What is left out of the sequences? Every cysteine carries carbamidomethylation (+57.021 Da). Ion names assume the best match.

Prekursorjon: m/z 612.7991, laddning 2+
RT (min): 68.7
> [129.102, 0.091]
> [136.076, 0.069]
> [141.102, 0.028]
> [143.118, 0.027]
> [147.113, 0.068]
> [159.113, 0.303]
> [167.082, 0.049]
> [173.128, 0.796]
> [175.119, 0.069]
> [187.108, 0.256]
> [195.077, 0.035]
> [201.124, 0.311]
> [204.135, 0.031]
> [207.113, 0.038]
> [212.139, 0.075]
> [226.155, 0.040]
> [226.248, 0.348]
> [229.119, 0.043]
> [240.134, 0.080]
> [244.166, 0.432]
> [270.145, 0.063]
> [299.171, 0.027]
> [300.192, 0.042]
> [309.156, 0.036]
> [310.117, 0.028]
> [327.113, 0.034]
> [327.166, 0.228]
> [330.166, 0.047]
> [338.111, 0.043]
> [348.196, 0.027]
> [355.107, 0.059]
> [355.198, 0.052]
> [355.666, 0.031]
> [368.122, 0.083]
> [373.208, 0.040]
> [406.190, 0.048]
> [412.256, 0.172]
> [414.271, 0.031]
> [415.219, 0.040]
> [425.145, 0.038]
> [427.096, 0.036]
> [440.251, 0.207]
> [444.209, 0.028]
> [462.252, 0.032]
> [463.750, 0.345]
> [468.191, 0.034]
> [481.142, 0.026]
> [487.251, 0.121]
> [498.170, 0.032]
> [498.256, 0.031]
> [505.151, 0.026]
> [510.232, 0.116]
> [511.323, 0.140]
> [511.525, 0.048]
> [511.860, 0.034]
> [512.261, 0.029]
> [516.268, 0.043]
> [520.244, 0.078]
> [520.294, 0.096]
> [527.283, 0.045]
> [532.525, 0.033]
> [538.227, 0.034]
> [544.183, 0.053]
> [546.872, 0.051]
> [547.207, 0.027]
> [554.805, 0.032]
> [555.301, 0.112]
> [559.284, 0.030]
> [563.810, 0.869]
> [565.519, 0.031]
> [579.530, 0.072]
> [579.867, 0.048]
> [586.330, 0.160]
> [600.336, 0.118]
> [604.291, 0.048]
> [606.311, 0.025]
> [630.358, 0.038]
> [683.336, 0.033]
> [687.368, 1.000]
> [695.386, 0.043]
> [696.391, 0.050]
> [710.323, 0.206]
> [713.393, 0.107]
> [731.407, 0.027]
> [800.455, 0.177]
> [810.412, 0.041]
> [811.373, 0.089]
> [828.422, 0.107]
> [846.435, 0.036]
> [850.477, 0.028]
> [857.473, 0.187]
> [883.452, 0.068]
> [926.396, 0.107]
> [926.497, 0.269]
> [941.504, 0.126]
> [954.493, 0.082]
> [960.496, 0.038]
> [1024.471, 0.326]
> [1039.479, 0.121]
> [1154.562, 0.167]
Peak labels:
m/z 147.113: y1 +K
m/z 244.166: y2 +P
m/z 373.208: y3 +E
m/z 487.251: y4 +N
m/z 600.336: y5 +L
m/z 687.368: y6 +S
m/z 800.455: y7 +I
m/z 857.473: y8 +G
m/z 1024.471: y9 +S[Phospho]
m/z 201.124: b2 +SL
m/z 368.122: b3 +S[Phospho]
m/z 425.145: b4 +G
m/z 538.227: b5 +I
m/z 129.102: y1-H2O
m/z 226.155: y2-H2O
m/z 355.198: y3-H2O
m/z 926.497: y9-H3PO4
m/z 463.750: y9-H3PO4++
m/z 520.294: y10-H3PO4++
m/z 270.145: b3-H3PO4
m/z 327.166: b4-H3PO4
m/z 440.251: b5-H3PO4
m/z 527.283: b6-H3PO4
m/z 883.452: b9-H3PO4
m/z 173.128: a2
m/z 510.232: a5
m/z 563.810: prec-H3PO4++
m/z 338.111: int LS[Phospho]G
m/z 444.209: int SLNE
Candidate: SLS[Phospho]GISLNEPK
Match confidence: 0.99
Could also be: nothing close
Mods: phosphorylation on S3
Elemental formula: C49H86N13O21P
Theoretical neutral mass: 1223.5799 Da
Cleavages seen: 9 of 10
Order taken from the database: S1-L2

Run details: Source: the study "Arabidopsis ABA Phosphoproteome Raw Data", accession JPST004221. The origin of the sample is Arabidopsis thaliana. The sample: strain: Col-0; genotype: wild type; material: shoot; treatment: abscisic acid (ABA); dose: 50 µM; time: 90 min; extract: phosphopeptide enrichment (HAMMOC). The proteins had been digested by trypsin. Acquisition: HCD on Q Exactive.